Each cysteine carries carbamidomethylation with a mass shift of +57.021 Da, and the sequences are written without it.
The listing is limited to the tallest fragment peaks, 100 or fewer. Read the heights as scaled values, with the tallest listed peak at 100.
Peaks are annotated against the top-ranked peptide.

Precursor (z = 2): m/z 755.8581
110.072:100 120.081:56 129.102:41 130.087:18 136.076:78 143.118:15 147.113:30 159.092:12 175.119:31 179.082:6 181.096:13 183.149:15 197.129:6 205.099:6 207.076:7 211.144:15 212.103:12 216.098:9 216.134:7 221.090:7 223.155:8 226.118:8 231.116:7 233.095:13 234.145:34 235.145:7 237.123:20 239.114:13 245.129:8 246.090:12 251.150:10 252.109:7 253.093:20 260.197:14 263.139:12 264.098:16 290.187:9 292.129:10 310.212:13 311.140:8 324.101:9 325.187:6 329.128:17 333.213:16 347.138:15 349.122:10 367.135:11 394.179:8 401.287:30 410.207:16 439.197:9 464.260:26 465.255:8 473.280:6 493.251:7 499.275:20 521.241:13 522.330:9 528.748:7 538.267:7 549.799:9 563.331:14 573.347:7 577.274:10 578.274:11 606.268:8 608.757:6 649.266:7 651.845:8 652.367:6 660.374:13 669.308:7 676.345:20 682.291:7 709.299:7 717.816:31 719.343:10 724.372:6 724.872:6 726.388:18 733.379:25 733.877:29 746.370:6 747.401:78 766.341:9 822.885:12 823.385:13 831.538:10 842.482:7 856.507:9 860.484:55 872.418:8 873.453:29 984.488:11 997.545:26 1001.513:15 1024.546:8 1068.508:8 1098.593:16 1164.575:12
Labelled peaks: 147.113 is y1 | 234.145 is y2 | 333.213 is y3 | 726.388 is y6 | 873.453 is y7 | 1001.513 is y8 | 1164.575 is y9 | 246.090 is b3 | 347.138 is b4 | 129.102 is y1-H2O | 130.087 is y1-NH3 | 216.134 is y2-H2O | 984.488 is y8-NH3 | 329.128 is b4-H2O | 394.179 is int. YVM | 410.207 is int. FYV | 439.197 is int. YQF | 493.251 is int. YVMV | 538.267 is int. QFYV | 120.081 is immonium F | 136.076 is immonium Y
Best candidate: GGMTYQFYVMVSK
Probability correct: 99%
Modified residues: none; Precursor error: +1.3 ppm; Share of listed intensity explained: 29%; Backbone bonds with an ion: 8 of 12; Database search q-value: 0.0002; Observed mass: 1509.702 Da

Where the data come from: The specimen is from Tenebrio molitor. The sample: material: ovary; time: 1 days post-eclosion. Proteins were proteolysed with trypsin. The measurements used Q Exactive HF as the mass spectrometer and HCD for fragmentation.